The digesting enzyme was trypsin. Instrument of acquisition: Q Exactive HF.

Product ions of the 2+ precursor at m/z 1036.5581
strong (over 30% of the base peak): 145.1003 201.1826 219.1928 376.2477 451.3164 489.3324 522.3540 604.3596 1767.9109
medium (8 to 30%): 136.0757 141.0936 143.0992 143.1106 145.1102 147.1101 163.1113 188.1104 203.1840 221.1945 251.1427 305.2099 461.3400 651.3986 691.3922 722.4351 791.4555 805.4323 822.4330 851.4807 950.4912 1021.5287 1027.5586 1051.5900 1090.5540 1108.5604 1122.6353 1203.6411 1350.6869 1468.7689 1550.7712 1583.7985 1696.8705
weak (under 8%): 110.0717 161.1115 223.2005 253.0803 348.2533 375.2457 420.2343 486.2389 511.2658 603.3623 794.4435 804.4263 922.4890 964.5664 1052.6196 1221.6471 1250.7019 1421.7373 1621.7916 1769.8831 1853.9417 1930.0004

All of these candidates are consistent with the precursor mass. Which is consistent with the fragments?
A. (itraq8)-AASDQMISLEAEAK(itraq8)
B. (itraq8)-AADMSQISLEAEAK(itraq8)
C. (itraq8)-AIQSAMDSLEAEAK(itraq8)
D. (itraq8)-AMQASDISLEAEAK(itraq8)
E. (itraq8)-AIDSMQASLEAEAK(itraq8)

It is E, (itraq8)-AIDSMQASLEAEAK(itraq8). Matched b and y ions stand at 16 for A, 16 for B, 18 for C, 16 for D and 25 for E.

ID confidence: very high
Peaks accounted for: {"451.3164": "y1+", "522.3540": "y2+", "651.3986": "y3+", "722.4351": "y4+", "851.4807": "y5+", "964.5664": "y6+", "1051.5900": "y7+", "1122.6353": "y8+", "1250.7019": "y9+", "1468.7689": "y11+", "1583.7985": "y12+", "1696.8705": "y13+", "376.2477": "b1+", "489.3324": "b2+", "604.3596": "b3+", "691.3922": "b4+", "822.4330": "b5+", "950.4912": "b6+", "1021.5287": "b7+", "1108.5604": "b8+", "1221.6471": "b9+", "1350.6869": "b10+", "1421.7373": "b11+", "1550.7712": "b12+", "1621.7916": "b13+", "804.4263": "b5-H2O+", "1090.5540": "b8-H2O+", "1203.6411": "b9-H2O+", "348.2533": "a1+", "461.3400": "a2+", "794.4435": "a5+", "1027.5586": "precursor-H2O++", "305.2099": "cleaved tag"}